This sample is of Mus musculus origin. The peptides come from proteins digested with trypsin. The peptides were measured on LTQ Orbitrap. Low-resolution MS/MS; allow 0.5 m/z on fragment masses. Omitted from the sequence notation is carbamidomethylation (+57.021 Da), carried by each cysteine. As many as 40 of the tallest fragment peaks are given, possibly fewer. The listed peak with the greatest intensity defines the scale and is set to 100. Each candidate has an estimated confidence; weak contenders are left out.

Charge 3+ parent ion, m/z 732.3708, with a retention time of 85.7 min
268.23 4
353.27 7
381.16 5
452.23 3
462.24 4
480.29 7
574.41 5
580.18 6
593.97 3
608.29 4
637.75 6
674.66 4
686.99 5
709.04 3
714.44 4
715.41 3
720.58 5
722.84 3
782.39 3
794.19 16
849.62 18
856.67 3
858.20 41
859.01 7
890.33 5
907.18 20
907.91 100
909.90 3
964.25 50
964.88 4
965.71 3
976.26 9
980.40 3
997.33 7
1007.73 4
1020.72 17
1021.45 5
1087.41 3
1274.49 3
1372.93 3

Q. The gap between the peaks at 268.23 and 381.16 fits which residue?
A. Spacing 112.93 -> leucine or isoleucine (L/I), residue mass 113.08.

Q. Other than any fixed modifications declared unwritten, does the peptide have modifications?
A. Modified: yes (a heavy SILAC label on R19).

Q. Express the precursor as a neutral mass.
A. Subtract 1.00728 from the m/z and multiply the result by 3: 2194.091 Da.

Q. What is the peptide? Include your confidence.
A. GPLLVQDVVFTDEMAHFDR(+6) (confidence 99%)

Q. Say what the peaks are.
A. 907.91 = y15^2, 964.25 = y16^2, 858.20 = y14^2, 849.62 = y14-18^2 or y14-17^2, 1020.72 = y17^2, 794.19 = y13^2, 480.29 = b5, 637.75 = y10^2, 580.18 = y4, 381.16 = b4, 268.23 = b3, 608.29 = b6, 462.24 = b5-18, 782.39 = y6, 1274.49 = y10

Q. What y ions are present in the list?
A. y4, y6, y10, y13, y14, y15, y16 and y17.

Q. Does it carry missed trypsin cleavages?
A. None.